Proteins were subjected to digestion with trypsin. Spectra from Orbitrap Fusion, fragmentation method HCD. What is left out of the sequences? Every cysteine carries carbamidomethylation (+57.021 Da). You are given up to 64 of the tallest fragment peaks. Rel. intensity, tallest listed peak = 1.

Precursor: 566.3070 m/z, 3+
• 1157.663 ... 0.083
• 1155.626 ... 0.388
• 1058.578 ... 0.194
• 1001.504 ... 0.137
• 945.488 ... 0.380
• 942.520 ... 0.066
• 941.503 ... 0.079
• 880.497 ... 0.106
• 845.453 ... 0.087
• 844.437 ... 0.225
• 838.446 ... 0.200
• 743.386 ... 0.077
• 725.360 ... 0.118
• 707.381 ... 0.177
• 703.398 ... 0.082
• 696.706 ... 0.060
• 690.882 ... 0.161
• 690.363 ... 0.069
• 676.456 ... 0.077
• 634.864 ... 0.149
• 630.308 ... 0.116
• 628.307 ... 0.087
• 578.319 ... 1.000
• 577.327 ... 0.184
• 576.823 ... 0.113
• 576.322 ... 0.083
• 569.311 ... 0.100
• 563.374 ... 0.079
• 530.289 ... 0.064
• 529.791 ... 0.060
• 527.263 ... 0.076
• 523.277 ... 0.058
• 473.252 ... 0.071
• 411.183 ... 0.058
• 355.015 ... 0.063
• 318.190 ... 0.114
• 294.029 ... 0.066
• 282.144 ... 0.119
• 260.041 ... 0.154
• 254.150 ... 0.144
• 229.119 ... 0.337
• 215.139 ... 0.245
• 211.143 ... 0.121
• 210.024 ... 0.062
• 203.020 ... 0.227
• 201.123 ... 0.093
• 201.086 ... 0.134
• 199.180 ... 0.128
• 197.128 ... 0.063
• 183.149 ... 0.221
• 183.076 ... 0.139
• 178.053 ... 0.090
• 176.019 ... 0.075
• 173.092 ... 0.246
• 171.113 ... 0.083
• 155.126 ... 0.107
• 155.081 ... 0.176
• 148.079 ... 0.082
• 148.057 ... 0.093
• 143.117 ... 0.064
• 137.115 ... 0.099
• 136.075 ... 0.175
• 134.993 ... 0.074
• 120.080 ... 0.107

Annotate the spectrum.
155.126 y1; 318.190 y2; 707.381 y5; 844.437 y6; 945.488 y7; 473.252 y7++; 1058.578 y8; 529.791 y8++; 1155.626 y9; 578.319 y9++; 634.864 y10++; 201.086 b2; 569.311 b10++; 690.363 b12++; 137.115 y1-H2O; 690.882 y11-NH3++; 183.076 b2-H2O; 282.144 b3-H2O; 411.183 b4-H2O; 173.092 a2; 143.117 internal AV-CO; 171.113 internal AV; 183.149 internal LP-CO; 197.128 internal LT-H2O; 201.123 internal VE-CO; 211.143 internal LP; 215.139 internal LT; 229.119 internal VE; 527.263 internal HFEL; 725.360 internal PLTHFE; 120.080 immonium F; 136.075 immonium Y; 530.289 y8++ 13C

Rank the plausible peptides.
EAVELPLTHFELYK[+8.0142]
Confidence: confident, 99%
Other candidates: n/a

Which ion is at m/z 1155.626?
mz=1155.626; ion=y9; description=the last 9 residues (PLTHFELYK), charge 1+

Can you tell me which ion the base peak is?
It is y9++ at m/z 578.319: the last 9 residues (PLTHFELYK), charge 2+.

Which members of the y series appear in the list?
y1, y2, y5, y6, y7, y8, y9 and y10.

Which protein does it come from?
26S proteasome regulatory subunit 6B (PSMC4, P43686), residues 179 to 192.